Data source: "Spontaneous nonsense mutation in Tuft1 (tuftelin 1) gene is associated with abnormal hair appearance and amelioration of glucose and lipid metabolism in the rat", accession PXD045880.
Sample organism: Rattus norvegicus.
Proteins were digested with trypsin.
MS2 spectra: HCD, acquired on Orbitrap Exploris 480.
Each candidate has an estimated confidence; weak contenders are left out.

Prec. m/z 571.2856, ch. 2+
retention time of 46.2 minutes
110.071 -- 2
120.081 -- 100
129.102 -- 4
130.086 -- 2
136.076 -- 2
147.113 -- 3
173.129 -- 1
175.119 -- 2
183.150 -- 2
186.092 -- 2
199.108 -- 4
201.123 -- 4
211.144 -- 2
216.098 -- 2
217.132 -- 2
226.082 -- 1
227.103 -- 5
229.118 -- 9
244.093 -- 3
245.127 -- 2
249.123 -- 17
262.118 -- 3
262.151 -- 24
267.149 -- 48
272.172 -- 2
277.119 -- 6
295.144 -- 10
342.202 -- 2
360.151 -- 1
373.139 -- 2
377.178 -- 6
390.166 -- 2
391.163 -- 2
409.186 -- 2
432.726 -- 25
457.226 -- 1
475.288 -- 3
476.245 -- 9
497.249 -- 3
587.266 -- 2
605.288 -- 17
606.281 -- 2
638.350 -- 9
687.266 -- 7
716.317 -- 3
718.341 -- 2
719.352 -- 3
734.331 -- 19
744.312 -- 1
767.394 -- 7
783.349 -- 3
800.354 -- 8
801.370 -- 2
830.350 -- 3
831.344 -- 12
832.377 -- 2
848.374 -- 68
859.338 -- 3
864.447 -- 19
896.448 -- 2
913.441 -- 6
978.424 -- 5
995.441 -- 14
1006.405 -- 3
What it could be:
* FEPEYSQIK with an M+1 precursor 90%
Share of listed intensity explained: 37% | Cleavages seen: 6 of 8 | Observed mass: 1140.557 Da (M+1 peak)
Assignments: y1 147.113 | y4 475.288 | y5 638.350 | y6 767.394 | y7 864.447 | y7++ 432.726 | y8++ 497.249 | b2 277.119 | y1-H2O 129.102 | y1-NH3 130.086 | a2 249.123 | internal-PEY 390.166 | internal-PEYSQI 718.341 | imm F 120.081 | imm Y 136.076
Likely interfering peptide: FFNEEVDSR, 2+, precursor 571.76. Ions: y1 175.119 | y2 262.151 | b2 295.144 | y3 377.178 | b3 409.186 | y4 476.245 | y5 605.288 | y6 734.331 | y7 848.374 | y8 995.441